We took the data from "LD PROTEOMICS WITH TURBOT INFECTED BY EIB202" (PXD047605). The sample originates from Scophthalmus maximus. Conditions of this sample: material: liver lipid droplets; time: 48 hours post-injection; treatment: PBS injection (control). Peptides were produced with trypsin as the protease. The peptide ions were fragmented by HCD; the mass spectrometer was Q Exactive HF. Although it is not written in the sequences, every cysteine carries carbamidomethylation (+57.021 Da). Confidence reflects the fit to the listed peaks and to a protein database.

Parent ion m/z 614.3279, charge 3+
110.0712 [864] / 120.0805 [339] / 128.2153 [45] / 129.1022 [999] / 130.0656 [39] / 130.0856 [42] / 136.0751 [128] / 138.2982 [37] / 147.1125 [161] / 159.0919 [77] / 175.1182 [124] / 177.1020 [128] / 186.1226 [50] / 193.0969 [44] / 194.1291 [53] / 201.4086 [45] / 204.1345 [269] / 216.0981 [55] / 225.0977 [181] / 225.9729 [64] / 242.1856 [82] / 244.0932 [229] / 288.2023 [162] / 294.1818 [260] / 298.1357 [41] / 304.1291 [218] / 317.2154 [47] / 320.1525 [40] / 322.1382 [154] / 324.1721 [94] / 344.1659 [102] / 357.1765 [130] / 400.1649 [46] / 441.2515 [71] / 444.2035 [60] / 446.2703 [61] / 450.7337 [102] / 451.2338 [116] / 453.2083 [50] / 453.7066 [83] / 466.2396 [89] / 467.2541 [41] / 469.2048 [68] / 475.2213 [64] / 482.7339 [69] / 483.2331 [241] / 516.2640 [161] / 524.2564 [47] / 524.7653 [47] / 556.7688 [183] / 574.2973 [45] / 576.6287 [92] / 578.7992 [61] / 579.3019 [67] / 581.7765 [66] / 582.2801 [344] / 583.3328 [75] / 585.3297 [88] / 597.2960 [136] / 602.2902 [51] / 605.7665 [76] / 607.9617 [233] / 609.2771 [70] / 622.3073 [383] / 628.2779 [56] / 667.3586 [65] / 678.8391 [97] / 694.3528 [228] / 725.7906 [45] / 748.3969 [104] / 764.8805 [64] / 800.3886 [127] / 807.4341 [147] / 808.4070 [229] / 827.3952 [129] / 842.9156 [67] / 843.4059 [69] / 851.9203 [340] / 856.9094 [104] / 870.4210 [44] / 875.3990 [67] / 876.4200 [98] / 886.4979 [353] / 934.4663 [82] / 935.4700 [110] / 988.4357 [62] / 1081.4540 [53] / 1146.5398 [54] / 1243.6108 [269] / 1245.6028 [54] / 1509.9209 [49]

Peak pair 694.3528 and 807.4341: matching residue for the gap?
Here the gap is 113.0813, a match for leucine or isoleucine (L/I) with its residue mass of 113.0841.

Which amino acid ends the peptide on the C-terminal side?
R = arginine.

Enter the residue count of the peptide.
15 residues in total.

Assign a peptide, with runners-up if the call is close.
LKNEIPDSHILDQYR [0.90]

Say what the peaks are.
y1 (175.12) | y3 (466.24) | y5 (694.35) | y6 (807.43) | y8 2+ (516.26) | y9 (1146.54) | y10 (1243.61) | y10 2+ (622.31) | y11 2+ (678.84) | y13 2+ (800.39) | y14 3+ (576.63) | b2 (242.19) | b4-H2O (467.25) | internal NEI (357.18) | internal DSHI (453.21) | imm H (110.07) | imm Y (136.08)